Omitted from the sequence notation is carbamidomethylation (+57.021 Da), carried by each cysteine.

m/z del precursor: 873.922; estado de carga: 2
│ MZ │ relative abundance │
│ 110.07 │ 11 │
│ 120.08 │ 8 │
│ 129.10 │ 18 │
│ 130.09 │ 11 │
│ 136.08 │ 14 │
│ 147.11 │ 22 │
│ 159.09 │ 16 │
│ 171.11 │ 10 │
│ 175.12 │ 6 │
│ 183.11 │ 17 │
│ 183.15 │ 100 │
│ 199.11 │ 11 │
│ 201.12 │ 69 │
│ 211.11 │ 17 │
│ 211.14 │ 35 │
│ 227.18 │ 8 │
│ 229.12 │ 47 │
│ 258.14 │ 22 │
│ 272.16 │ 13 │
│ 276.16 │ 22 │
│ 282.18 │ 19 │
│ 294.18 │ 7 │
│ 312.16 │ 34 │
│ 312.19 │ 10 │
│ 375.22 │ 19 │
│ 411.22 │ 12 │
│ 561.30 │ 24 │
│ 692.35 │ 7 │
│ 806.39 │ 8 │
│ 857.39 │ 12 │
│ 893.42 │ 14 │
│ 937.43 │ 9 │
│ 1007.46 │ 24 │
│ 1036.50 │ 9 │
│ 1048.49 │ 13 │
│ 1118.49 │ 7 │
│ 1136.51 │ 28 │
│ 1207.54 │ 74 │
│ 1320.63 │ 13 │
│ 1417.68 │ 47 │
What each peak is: {"147.11": "y1 +K", "276.16": "y2 +E", "375.22": "y3 +V", "561.30": "y4 +W", "692.35": "y5 +M", "806.39": "y6 +N", "893.42": "y7 +S", "1007.46": "y8 +N", "1136.51": "y9 +E", "1207.54": "y10 +A", "1320.63": "y11 +I", "1417.68": "y12 +P", "229.12": "b2 +EV", "129.10": "y1-H2O", "130.09": "y1-NH3", "258.14": "y2-H2O", "1118.49": "y9-H2O", "211.11": "b2-H2O", "312.16": "b3-H2O", "201.12": "a2", "171.11": "int(TP-CO)", "183.15": "int(PI-CO)", "199.11": "int(TP)", "211.14": "int(PI)", "282.18": "int(PIA)", "294.18": "int(TPI-H2O)", "312.19": "int(TPI)", "411.22": "int(PIAE)", "159.09": "W immonium"}
Peptide call: EVTPIAENSNMWVEK
Reliability: very strong, 99%
PTMs: none; Calculated mass: 1745.8294 Da; Share of listed intensity explained: 86%; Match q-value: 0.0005; Residues whose order the peaks leave open: E1-V2

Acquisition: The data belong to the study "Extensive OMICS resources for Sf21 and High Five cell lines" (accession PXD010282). The study's record names Spodoptera frugiperda and Trichoplusia ni. Sample details: strain: Sf21; material: cells; extract: tryptic peptides, high pH reversed-phase prefractionated; method: MaxQuant Andromeda peak list, HCD FTMS. The peptides come from proteins digested with trypsin. Charge deconvolution was applied to those fragments whose charge was readable.